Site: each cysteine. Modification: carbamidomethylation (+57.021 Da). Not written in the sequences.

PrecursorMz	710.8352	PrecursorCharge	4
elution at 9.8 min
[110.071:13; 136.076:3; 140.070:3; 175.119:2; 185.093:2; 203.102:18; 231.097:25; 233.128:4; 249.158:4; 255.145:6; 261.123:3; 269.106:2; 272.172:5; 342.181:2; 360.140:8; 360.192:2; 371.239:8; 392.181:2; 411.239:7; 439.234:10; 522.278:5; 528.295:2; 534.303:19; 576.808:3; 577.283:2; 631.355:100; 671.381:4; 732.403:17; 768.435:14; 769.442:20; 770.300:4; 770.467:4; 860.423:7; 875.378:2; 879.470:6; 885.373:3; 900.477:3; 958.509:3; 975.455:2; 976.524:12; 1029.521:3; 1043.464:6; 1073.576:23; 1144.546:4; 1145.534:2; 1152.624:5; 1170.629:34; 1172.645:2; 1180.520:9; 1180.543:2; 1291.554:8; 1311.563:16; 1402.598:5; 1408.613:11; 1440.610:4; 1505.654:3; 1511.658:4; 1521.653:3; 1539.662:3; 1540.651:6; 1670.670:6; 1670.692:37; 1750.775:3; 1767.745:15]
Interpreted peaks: immonium H at 110.071, immonium Y at 136.076, y1 at 175.119, a2 at 203.102, b2 at 231.097, PY-CO internal at 233.128, y2-NH3 at 255.145, PY internal at 261.123, HM internal at 269.106, y2 at 272.172, PPF internal at 342.181, b3 at 360.140, PYV internal at 360.192, y3 at 371.239, PPPF internal at 439.234, y4 at 534.303, y10-H2O++ at 576.808, y5 at 631.355, y6 at 732.403, b17-H2O++ at 875.378, y7 at 879.470, y8-H2O at 958.509, y8 at 976.524, y9 at 1073.576, y10-H2O at 1152.624, y10 at 1170.629, b14 at 1402.598, a15 at 1511.658, b15-H2O at 1521.653, b15 at 1539.662, b16 at 1670.692, b17 at 1767.745
Interpretation: TEEPASDKGSEAEAHMPPPFTPYVPR, probability 99%
Modified residues: none
Molecular formula: C125H186N32O42S
Calculated mass: 2839.3123 Da
Intensity explained: 70%
Measured neutral mass: 2839.312 Da
Residues the ladder does not order: T1-E2, P4-A14

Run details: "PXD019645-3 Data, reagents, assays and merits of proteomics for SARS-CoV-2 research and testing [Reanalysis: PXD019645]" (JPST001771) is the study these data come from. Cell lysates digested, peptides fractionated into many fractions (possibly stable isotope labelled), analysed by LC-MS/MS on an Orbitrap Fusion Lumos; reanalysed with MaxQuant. The sample: material: cells. The digesting enzyme was trypsin. Analysis was carried out on Orbitrap Fusion Lumos.